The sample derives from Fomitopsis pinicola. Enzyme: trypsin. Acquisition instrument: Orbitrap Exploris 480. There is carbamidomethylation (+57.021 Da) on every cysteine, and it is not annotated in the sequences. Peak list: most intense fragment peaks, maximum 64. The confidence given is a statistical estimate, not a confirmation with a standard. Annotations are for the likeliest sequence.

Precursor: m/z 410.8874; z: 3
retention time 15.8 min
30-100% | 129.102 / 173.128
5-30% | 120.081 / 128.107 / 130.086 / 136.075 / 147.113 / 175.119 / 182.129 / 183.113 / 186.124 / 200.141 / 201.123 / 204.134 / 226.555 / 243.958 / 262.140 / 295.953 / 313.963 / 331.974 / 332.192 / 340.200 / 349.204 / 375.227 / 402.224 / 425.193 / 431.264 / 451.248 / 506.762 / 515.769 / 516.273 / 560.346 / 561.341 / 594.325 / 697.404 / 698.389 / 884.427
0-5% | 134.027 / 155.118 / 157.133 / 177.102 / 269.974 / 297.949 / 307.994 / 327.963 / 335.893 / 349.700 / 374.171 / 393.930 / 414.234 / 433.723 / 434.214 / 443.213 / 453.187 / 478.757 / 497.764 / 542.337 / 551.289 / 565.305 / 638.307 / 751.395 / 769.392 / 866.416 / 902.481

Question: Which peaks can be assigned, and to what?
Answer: 147.113 is y1 +K; 262.140 is y2 +D; 375.227 is y3 +L; 560.346 is y5 +GK; 697.404 is y6 +H; 349.204 is y6²⁺; 451.248 is y8²⁺ +GF; 515.769 is y9²⁺ +E; 565.305 is y10²⁺ +V; 201.123 is b2 +TV; 129.102 is y1-H2O; 130.086 is y1-NH3; 542.337 is y5-H2O; 340.200 is y6-H2O²⁺; 506.762 is y9-H2O²⁺; 183.113 is b2-H2O; 173.128 is a2; 186.124 is GK internal; 414.234 is GKLD internal; 120.081 is immonium F; 516.273 is y9²⁺ M+1

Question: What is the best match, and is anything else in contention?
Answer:
- TVEGFHGKLDK, confident, 99%

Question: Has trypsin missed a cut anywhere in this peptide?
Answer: 1 found, after K8.

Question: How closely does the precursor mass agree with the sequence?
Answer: Compared with the calculated m/z (410.8874), the error amounts to -0.1 ppm.